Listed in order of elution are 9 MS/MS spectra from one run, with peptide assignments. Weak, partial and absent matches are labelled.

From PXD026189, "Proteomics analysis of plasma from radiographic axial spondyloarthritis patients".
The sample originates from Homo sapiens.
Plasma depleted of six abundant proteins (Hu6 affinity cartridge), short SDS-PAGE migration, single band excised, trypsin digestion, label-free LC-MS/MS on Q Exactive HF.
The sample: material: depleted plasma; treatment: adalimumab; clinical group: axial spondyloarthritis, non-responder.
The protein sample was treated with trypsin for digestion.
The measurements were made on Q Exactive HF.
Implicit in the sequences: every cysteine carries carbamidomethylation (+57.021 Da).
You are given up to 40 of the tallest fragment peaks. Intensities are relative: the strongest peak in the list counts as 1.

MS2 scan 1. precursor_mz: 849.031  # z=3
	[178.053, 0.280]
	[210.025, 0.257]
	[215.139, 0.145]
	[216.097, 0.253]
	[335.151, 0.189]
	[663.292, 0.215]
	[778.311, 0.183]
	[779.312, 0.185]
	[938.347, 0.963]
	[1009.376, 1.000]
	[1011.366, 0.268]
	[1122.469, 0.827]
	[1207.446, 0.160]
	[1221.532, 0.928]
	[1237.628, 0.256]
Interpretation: SQCTYSNPEGTVVLACDQAQ(deam)CR, probability 50%; alternatively SQCTYSNPEGTVVLACDQ(deam)AQCR, probability 35%
The fragments leave the site open.
Source protein: Carboxypeptidase N subunit 2 (CPN2, P22792)
What each peak is for the first candidate:
	[178.053, 0.280] "?"
	[210.025, 0.257] "?"
	[215.139, 0.145] "?"
	[216.097, 0.253] "b(2)+"
	[335.151, 0.189] "y(2)+"
	[663.292, 0.215] "y(5)+"
	[778.311, 0.183] "y(6)+"
	[779.312, 0.185] "y(6)+ M+1"
	[938.347, 0.963] "y(7)+"
	[1009.376, 1.000] "y(8)+"
	[1011.366, 0.268] "?"
	[1122.469, 0.827] "y(9)+"
	[1207.446, 0.160] "b(11)-H2O+"
	[1221.532, 0.928] "y(10)+"
	[1237.628, 0.256] "?"

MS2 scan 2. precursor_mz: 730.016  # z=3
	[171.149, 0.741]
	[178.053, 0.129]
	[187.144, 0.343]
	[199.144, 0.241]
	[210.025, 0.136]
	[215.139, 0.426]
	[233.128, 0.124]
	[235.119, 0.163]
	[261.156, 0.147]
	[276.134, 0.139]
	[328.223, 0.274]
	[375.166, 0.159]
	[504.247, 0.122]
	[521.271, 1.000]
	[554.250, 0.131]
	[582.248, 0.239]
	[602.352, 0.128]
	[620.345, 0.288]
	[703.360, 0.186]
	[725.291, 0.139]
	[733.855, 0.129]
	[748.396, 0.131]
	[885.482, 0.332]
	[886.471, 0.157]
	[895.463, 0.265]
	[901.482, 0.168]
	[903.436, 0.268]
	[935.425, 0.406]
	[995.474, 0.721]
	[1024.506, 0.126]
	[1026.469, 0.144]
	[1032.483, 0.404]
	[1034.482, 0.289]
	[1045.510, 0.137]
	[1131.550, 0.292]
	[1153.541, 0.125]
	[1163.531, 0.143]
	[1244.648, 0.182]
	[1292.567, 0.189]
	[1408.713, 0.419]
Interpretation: SSN(deam)NPHSPIVEEFQVPYNK isolated at M+1, probability 90%
Mods: deamidation on N3
Source protein: Complement C1s subcomponent (C1S, P09871)
What each peak is:
	[171.149, 0.741] "?"
	[178.053, 0.129] "?"
	[187.144, 0.343] "?"
	[199.144, 0.241] "?"
	[210.025, 0.136] "?"
	[215.139, 0.426] "?"
	[233.128, 0.124] "?"
	[235.119, 0.163] "?"
	[261.156, 0.147] "y(2)+"
	[276.134, 0.139] "?"
	[328.223, 0.274] "?"
	[375.166, 0.159] "int PYN"
	[504.247, 0.122] "y(4)-NH3+"
	[521.271, 1.000] "y(4)+"
	[554.250, 0.131] "?"
	[582.248, 0.239] "?"
	[602.352, 0.128] "?"
	[620.345, 0.288] "y(5)+"
	[703.360, 0.186] "?"
	[725.291, 0.139] "b(7)+"
	[733.855, 0.129] "?"
	[748.396, 0.131] "y(6)+"
	[885.482, 0.332] "?"
	[886.471, 0.157] "?"
	[895.463, 0.265] "y(7)+"
	[901.482, 0.168] "?"
	[903.436, 0.268] "?"
	[935.425, 0.406] "b(9)+"
	[995.474, 0.721] "?"
	[1024.506, 0.126] "y(8)+"
	[1026.469, 0.144] "?"
	[1032.483, 0.404] "?"
	[1034.482, 0.289] "b(10)+"
	[1045.510, 0.137] "?"
	[1131.550, 0.292] "?"
	[1153.541, 0.125] "y(9)+"
	[1163.531, 0.143] "b(11)+"
	[1244.648, 0.182] "?"
	[1292.567, 0.189] "b(12)+"
	[1408.713, 0.419] "?"

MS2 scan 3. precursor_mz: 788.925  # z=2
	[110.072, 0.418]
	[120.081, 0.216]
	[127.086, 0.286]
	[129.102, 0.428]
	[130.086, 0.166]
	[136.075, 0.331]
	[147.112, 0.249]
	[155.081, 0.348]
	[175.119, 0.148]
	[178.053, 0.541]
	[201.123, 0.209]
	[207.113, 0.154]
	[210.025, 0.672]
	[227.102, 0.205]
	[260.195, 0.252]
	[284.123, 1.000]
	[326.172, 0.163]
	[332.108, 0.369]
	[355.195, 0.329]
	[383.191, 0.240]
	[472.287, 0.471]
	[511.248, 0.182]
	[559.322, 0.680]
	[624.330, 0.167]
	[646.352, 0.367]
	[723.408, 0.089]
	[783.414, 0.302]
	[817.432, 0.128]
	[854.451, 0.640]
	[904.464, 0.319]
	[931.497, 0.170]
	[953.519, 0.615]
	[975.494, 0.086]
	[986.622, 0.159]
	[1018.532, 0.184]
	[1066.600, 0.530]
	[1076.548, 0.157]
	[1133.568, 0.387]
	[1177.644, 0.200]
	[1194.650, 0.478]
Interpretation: GPEVQLVAHSPW(ox)LK, probability 70%; alternatively GPEVQLVAHSP(ox)WLK, probability 5%
The fragments leave the site open.
What each peak is for the first candidate:
	[110.072, 0.418] "immonium H"
	[120.081, 0.216] "?"
	[127.086, 0.286] "a(2)+"
	[129.102, 0.428] "y(1)-H2O+"
	[130.086, 0.166] "y(1)-NH3+"
	[136.075, 0.331] "?"
	[147.112, 0.249] "y(1)+"
	[155.081, 0.348] "b(2)+"
	[175.119, 0.148] "?"
	[178.053, 0.541] "?"
	[201.123, 0.209] "?"
	[207.113, 0.154] "?"
	[210.025, 0.672] "?"
	[227.102, 0.205] "int PE"
	[260.195, 0.252] "y(2)+"
	[284.123, 1.000] "b(3)+"
	[326.172, 0.163] "int PEV"
	[332.108, 0.369] "?"
	[355.195, 0.329] "a(4)+"
	[383.191, 0.240] "b(4)+"
	[472.287, 0.471] "?"
	[511.248, 0.182] "b(5)+"
	[559.322, 0.680] "y(4)+"
	[624.330, 0.167] "b(6)+"
	[646.352, 0.367] "y(5)+"
	[723.408, 0.089] "b(7)+"
	[783.414, 0.302] "y(6)+"
	[817.432, 0.128] "?"
	[854.451, 0.640] "y(7)+"
	[904.464, 0.319] "?"
	[931.497, 0.170] "b(9)+"
	[953.519, 0.615] "y(8)+"
	[975.494, 0.086] "?"
	[986.622, 0.159] "?"
	[1018.532, 0.184] "b(10)+"
	[1066.600, 0.530] "y(9)+"
	[1076.548, 0.157] "?"
	[1133.568, 0.387] "?"
	[1177.644, 0.200] "y(10)-NH3+"
	[1194.650, 0.478] "y(10)+"

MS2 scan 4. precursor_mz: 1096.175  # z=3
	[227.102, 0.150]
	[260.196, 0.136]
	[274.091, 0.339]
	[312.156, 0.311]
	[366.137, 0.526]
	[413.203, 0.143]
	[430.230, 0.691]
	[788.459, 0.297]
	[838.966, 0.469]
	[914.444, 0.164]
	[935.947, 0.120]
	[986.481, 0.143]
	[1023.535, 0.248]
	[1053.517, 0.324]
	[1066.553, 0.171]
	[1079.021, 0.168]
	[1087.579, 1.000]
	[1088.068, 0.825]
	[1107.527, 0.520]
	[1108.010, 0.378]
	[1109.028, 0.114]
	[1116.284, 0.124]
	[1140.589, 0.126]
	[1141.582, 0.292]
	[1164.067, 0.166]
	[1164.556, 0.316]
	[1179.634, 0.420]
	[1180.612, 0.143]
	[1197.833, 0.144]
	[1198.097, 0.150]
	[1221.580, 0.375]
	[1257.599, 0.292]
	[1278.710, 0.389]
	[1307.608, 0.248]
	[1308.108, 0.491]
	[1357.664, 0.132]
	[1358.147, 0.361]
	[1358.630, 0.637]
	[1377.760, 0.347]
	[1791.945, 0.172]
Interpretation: DGSPDVTTADIGANTPDATKGCPDVQ(deam)ASLPDAK isolated at M+1, probability 90%
Mods: deamidation on Q26
Source protein: N-acetylmuramoyl-L-alanine amidase (PGLYRP2, Q96PD5)
What each peak is:
	[227.102, 0.150] "?"
	[260.196, 0.136] "?"
	[274.091, 0.339] "?"
	[312.156, 0.311] "int PDV"
	[366.137, 0.526] "?"
	[413.203, 0.143] "y(4)-NH3+"
	[430.230, 0.691] "y(4)+"
	[788.459, 0.297] "?"
	[838.966, 0.469] "?"
	[914.444, 0.164] "?"
	[935.947, 0.120] "y(18)++"
	[986.481, 0.143] "y(19)++"
	[1023.535, 0.248] "?"
	[1053.517, 0.324] "?"
	[1066.553, 0.171] "?"
	[1079.021, 0.168] "y(21)++"
	[1087.579, 1.000] "?"
	[1088.068, 0.825] "?"
	[1107.527, 0.520] "y(22)++"
	[1108.010, 0.378] "?"
	[1109.028, 0.114] "?"
	[1116.284, 0.124] "?"
	[1140.589, 0.126] "?"
	[1141.582, 0.292] "y(11)+"
	[1164.067, 0.166] "y(23)++"
	[1164.556, 0.316] "?"
	[1179.634, 0.420] "?"
	[1180.612, 0.143] "?"
	[1197.833, 0.144] "?"
	[1198.097, 0.150] "?"
	[1221.580, 0.375] "y(24)++"
	[1257.599, 0.292] "?"
	[1278.710, 0.389] "?"
	[1307.608, 0.248] "y(26)++"
	[1308.108, 0.491] "y(26)++ M+1"
	[1357.664, 0.132] "?"
	[1358.147, 0.361] "y(27)++"
	[1358.630, 0.637] "y(13)+"
	[1377.760, 0.347] "?"
	[1791.945, 0.172] "?"

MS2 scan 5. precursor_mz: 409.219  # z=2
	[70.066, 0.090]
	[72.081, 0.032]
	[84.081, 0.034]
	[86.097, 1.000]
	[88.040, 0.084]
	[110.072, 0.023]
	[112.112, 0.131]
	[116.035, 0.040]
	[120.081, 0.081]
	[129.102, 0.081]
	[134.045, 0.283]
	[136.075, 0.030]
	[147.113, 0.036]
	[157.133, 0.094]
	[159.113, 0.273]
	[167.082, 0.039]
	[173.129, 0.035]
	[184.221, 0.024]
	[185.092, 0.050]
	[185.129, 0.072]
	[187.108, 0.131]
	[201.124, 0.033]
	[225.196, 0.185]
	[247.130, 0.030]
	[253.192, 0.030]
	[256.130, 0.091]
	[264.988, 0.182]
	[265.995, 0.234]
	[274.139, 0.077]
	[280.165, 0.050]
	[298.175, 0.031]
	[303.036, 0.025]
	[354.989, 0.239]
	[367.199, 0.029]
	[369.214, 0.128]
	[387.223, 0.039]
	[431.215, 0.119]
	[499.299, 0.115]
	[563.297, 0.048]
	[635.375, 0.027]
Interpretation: SVSLPSLD, probability 98%
Mods: none
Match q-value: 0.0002
Source protein: Apolipoprotein B-100 (APOB, P04114)
Specificity: one end was not made by the enzyme
What each peak is:
	[70.066, 0.090] "immonium P"
	[72.081, 0.032] "immonium V"
	[84.081, 0.034] "?"
	[86.097, 1.000] "immonium L/I"
	[88.040, 0.084] "immonium D"
	[110.072, 0.023] "?"
	[112.112, 0.131] "?"
	[116.035, 0.040] "y(1)-H2O+"
	[120.081, 0.081] "?"
	[129.102, 0.081] "?"
	[134.045, 0.283] "y(1)+"
	[136.075, 0.030] "?"
	[147.113, 0.036] "?"
	[157.133, 0.094] "?"
	[159.113, 0.273] "a(2)+"
	[167.082, 0.039] "int PS-H2O"
	[173.129, 0.035] "int SL-CO"
	[184.221, 0.024] "?"
	[185.092, 0.050] "int PS"
	[185.129, 0.072] "?"
	[187.108, 0.131] "b(2)+"
	[201.124, 0.033] "int SL"
	[225.196, 0.185] "?"
	[247.130, 0.030] "y(2)+"
	[253.192, 0.030] "?"
	[256.130, 0.091] "b(3)-H2O+"
	[264.988, 0.182] "?"
	[265.995, 0.234] "?"
	[274.139, 0.077] "b(3)+"
	[280.165, 0.050] "int SLP-H2O"
	[298.175, 0.031] "int SLP"
	[303.036, 0.025] "?"
	[354.989, 0.239] "?"
	[367.199, 0.029] "?"
	[369.214, 0.128] "b(4)-H2O+"
	[387.223, 0.039] "b(4)+"
	[431.215, 0.119] "y(4)+"
	[499.299, 0.115] "?"
	[563.297, 0.048] "?"
	[635.375, 0.027] "?"

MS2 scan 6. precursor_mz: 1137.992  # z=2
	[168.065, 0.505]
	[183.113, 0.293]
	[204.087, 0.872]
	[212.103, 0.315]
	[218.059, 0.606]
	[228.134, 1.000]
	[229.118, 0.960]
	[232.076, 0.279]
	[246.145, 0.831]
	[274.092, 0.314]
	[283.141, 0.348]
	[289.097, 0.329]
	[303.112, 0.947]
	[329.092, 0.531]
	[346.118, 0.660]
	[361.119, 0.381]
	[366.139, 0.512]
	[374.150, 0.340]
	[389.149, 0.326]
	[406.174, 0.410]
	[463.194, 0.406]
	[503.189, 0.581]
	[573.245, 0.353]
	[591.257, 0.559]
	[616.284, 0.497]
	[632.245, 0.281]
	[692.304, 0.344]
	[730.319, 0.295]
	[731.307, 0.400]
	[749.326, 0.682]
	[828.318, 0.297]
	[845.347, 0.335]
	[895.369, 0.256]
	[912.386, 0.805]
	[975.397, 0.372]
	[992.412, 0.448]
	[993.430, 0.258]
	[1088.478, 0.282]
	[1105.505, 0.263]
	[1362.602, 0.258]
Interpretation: AACAQ(deam)LNDFLQEYGTQGCQV isolated at M+1, probability 90%
Mods: deamidation on Q5
What each peak is:
	[168.065, 0.505] "?"
	[183.113, 0.293] "?"
	[204.087, 0.872] "?"
	[212.103, 0.315] "?"
	[218.059, 0.606] "int GC"
	[228.134, 1.000] "y(2)-H2O+"
	[229.118, 0.960] "y(2)-NH3+"
	[232.076, 0.279] "int AC"
	[246.145, 0.831] "y(2)+"
	[274.092, 0.314] "?"
	[283.141, 0.348] "?"
	[289.097, 0.329] "int CQ"
	[303.112, 0.947] "b(3)+"
	[329.092, 0.531] "?"
	[346.118, 0.660] "int QGC"
	[361.119, 0.381] "int CAQ(deam)"
	[366.139, 0.512] "?"
	[374.150, 0.340] "b(4)+"
	[389.149, 0.326] "y(3)-NH3+"
	[406.174, 0.410] "y(3)+"
	[463.194, 0.406] "y(4)+"
	[503.189, 0.581] "b(5)+"
	[573.245, 0.353] "?"
	[591.257, 0.559] "y(5)+"
	[616.284, 0.497] "?"
	[632.245, 0.281] "?"
	[692.304, 0.344] "y(6)+"
	[730.319, 0.295] "b(7)+"
	[731.307, 0.400] "y(7)-H2O+"
	[749.326, 0.682] "y(7)+"
	[828.318, 0.297] "b(8)-NH3+"
	[845.347, 0.335] "b(8)+"
	[895.369, 0.256] "y(8)-NH3+"
	[912.386, 0.805] "y(8)+"
	[975.397, 0.372] "b(9)-NH3+"
	[992.412, 0.448] "b(9)+"
	[993.430, 0.258] "?"
	[1088.478, 0.282] "b(10)-NH3+"
	[1105.505, 0.263] "b(10)+"
	[1362.602, 0.258] "b(12)+"

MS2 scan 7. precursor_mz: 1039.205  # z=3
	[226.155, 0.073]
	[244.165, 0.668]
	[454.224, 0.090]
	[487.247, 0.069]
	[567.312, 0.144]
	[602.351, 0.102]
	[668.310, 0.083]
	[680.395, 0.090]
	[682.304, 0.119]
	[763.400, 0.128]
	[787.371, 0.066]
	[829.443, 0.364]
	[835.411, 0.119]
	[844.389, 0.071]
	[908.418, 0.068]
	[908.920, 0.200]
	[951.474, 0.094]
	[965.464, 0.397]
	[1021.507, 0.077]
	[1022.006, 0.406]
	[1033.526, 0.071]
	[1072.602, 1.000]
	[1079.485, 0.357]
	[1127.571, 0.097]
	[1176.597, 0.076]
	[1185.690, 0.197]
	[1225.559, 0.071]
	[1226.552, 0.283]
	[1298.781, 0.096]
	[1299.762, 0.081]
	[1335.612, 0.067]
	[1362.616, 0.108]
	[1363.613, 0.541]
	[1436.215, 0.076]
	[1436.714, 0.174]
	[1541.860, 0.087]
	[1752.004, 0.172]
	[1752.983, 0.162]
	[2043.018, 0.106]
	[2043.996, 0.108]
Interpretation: FRVVSMDEN(deam)FHPLNELIPLVYIQDPK isolated at M+1, probability 90%
Mods: deamidation on N9
Source protein: Alpha-2-macroglobulin (A2M, P01023)
What each peak is:
	[226.155, 0.073] "y(2)-H2O+"
	[244.165, 0.668] "y(2)+"
	[454.224, 0.090] "?"
	[487.247, 0.069] "y(4)+"
	[567.312, 0.144] "int PLNEL"
	[602.351, 0.102] "?"
	[668.310, 0.083] "?"
	[680.395, 0.090] "int PLNELI"
	[682.304, 0.119] "b(11)++"
	[763.400, 0.128] "y(6)+"
	[787.371, 0.066] "b(13)++"
	[829.443, 0.364] "?"
	[835.411, 0.119] "b(7)+"
	[844.389, 0.071] "b(14)++"
	[908.418, 0.068] "?"
	[908.920, 0.200] "b(15)++"
	[951.474, 0.094] "?"
	[965.464, 0.397] "b(16)++"
	[1021.507, 0.077] "?"
	[1022.006, 0.406] "b(17)++"
	[1033.526, 0.071] "?"
	[1072.602, 1.000] "y(9)+"
	[1079.485, 0.357] "b(9)+"
	[1127.571, 0.097] "?"
	[1176.597, 0.076] "b(20)++"
	[1185.690, 0.197] "y(10)+"
	[1225.559, 0.071] "?"
	[1226.552, 0.283] "b(10)+"
	[1298.781, 0.096] "y(11)+"
	[1299.762, 0.081] "?"
	[1335.612, 0.067] "a(11)+"
	[1362.616, 0.108] "?"
	[1363.613, 0.541] "b(11)+"
	[1436.215, 0.076] "b(24)++"
	[1436.714, 0.174] "b(24)++ M+1"
	[1541.860, 0.087] "y(13)+"
	[1752.004, 0.172] "y(15)+"
	[1752.983, 0.162] "?"
	[2043.018, 0.106] "b(17)+"
	[2043.996, 0.108] "?"

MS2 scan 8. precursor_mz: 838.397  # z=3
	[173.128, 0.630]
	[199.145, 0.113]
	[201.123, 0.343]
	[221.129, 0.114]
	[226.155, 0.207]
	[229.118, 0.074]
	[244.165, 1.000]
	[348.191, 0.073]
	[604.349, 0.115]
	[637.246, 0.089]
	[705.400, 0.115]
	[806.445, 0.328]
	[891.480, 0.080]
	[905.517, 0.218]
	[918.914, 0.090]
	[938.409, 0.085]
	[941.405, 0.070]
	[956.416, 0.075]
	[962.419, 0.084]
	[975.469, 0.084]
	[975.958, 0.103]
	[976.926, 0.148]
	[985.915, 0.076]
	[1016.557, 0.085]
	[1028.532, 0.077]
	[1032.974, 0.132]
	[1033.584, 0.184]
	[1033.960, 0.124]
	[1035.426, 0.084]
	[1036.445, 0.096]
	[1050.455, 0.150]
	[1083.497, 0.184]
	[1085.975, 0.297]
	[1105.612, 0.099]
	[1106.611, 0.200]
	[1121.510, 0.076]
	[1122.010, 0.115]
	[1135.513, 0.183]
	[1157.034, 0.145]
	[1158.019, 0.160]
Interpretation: SLFTDLEAENDVLHCVAFAVPK, carrying a potassium ion in place of a proton (+37.956 Da) at an undetermined site, probability 90%
Source protein: Alpha-2-macroglobulin (A2M, P01023)
What each peak is:
	[173.128, 0.630] "a(2)+"
	[199.145, 0.113] "?"
	[201.123, 0.343] "b(2)+"
	[221.129, 0.114] "?"
	[226.155, 0.207] "y(2)-H2O+"
	[229.118, 0.074] "int DL"
	[244.165, 1.000] "y(2)+"
	[348.191, 0.073] "b(3)+"
	[604.349, 0.115] "?"
	[637.246, 0.089] "?"
	[705.400, 0.115] "?"
	[806.445, 0.328] "?"
	[891.480, 0.080] "y(8)+"
	[905.517, 0.218] "?"
	[918.914, 0.090] "y(16)++"
	[938.409, 0.085] "?"
	[941.405, 0.070] "b(16)++"
	[956.416, 0.075] "?"
	[962.419, 0.084] "?"
	[975.469, 0.084] "y(17)++"
	[975.958, 0.103] "?"
	[976.926, 0.148] "b(17)++"
	[985.915, 0.076] "?"
	[1016.557, 0.085] "?"
	[1028.532, 0.077] "y(9)+"
	[1032.974, 0.132] "y(18)++"
	[1033.584, 0.184] "?"
	[1033.960, 0.124] "?"
	[1035.426, 0.084] "?"
	[1036.445, 0.096] "?"
	[1050.455, 0.150] "b(18)++"
	[1083.497, 0.184] "y(19)++"
	[1085.975, 0.297] "b(19)++"
	[1105.612, 0.099] "?"
	[1106.611, 0.200] "?"
	[1121.510, 0.076] "?"
	[1122.010, 0.115] "?"
	[1135.513, 0.183] "b(20)++"
	[1157.034, 0.145] "y(20)++"
	[1158.019, 0.160] "?"

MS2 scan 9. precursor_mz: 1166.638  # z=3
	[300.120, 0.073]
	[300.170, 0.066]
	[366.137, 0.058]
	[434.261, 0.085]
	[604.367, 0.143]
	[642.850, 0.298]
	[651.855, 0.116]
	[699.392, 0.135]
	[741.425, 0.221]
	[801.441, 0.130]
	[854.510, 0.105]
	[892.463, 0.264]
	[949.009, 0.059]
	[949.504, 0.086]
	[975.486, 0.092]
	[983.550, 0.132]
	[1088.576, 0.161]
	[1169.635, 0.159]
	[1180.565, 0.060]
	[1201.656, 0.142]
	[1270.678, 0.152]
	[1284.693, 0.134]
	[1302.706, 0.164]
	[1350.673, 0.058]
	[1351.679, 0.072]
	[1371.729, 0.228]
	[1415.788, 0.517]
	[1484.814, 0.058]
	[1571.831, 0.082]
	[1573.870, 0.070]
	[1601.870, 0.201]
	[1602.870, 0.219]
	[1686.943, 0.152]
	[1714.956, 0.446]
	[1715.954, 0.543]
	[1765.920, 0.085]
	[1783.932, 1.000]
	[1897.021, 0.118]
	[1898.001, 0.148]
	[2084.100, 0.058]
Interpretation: VETVDRFQILTLWLPDSLTTWEIHGLSLSK, probability 90%
Mods: none
What each peak is:
	[300.120, 0.073] "int PDS"
	[300.170, 0.066] "int LW"
	[366.137, 0.058] "?"
	[434.261, 0.085] "y(4)+"
	[604.367, 0.143] "y(6)+"
	[642.850, 0.298] "b(11)-H2O++"
	[651.855, 0.116] "b(11)++"
	[699.392, 0.135] "b(12)-H2O++"
	[741.425, 0.221] "y(7)+"
	[801.441, 0.130] "b(13)++"
	[854.510, 0.105] "y(8)+"
	[892.463, 0.264] "y(16)++"
	[949.009, 0.059] "y(17)++"
	[949.504, 0.086] "y(17)++ M+1"
	[975.486, 0.092] "b(8)+"
	[983.550, 0.132] "y(9)+"
	[1088.576, 0.161] "b(9)+"
	[1169.635, 0.159] "y(10)+"
	[1180.565, 0.060] "?"
	[1201.656, 0.142] "b(10)+"
	[1270.678, 0.152] "y(11)+"
	[1284.693, 0.134] "b(11)-H2O+"
	[1302.706, 0.164] "b(11)+"
	[1350.673, 0.058] "?"
	[1351.679, 0.072] "?"
	[1371.729, 0.228] "y(12)+"
	[1415.788, 0.517] "b(12)+"
	[1484.814, 0.058] "y(13)+"
	[1571.831, 0.082] "y(14)+"
	[1573.870, 0.070] "a(13)+"
	[1601.870, 0.201] "b(13)+"
	[1602.870, 0.219] "b(13)+ M+1"
	[1686.943, 0.152] "?"
	[1714.956, 0.446] "b(14)+"
	[1715.954, 0.543] "b(14)+ M+1"
	[1765.920, 0.085] "y(16)-H2O+"
	[1783.932, 1.000] "y(16)+"
	[1897.021, 0.118] "y(17)+"
	[1898.001, 0.148] "?"
	[2084.100, 0.058] "?"